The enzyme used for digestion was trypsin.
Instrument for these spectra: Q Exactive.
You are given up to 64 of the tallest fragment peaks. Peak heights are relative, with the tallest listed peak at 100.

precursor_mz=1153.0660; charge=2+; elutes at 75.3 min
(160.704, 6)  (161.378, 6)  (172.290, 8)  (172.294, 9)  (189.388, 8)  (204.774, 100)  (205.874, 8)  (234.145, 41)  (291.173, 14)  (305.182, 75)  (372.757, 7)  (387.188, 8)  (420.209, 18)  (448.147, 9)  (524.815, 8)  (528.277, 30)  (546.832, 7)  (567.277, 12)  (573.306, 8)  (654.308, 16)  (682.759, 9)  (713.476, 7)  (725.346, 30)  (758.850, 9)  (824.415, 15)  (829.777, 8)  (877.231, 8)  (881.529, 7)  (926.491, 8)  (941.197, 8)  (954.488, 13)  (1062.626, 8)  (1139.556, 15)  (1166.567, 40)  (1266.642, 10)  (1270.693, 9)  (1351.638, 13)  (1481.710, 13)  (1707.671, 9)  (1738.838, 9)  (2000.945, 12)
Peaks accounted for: y2 +SK (234.145), y3 +A (305.182), y4 +D (420.209), y5 +F (567.277), y6 +S (654.308), y7 +A (725.346), y8 +V (824.415), y11 +VSE (1139.556), y13 +PD (1351.638), b4 (528.277), b8 (954.488), b10 +PD (1166.567), b13 +VSE (1481.710), b16 +VAS (1738.838), b18 +FD (2000.945), a8 (926.491), int SEVA (387.188)
Putative IDs:
1. EELRPESLPDVSEVASFDASK 99%
Formula: C99H157N25O38
Calculated monoisotopic mass: 2304.1121 Da
Error: +2.3 ppm
Cleavages seen: 10 of 20
Precursor neutral mass: 2304.117 Da
Residues whose order the peaks leave open: E1-R4, P5-L8, P9-D10, V11-E13, S20-K21